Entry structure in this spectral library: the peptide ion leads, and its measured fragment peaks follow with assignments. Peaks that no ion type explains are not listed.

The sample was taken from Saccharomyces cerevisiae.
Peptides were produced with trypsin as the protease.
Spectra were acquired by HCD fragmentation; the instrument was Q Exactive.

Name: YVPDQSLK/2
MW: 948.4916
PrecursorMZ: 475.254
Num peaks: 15
70.066 39 immonium P
72.081 23 immonium V
84.081 12 immonium K-NH3
86.097 22 immonium L/I
129.102 45 y1-H2O+
130.086 4 y1-NH3+
136.075 88 immonium Y
147.112 12 y1+
235.144 100 a2+
263.139 14 b2+
341.146 5 int(PDQ)
344.187 43 y6++
347.227 5 y3+
590.309 11 y5+
687.365 68 y6+
Certainty: 95%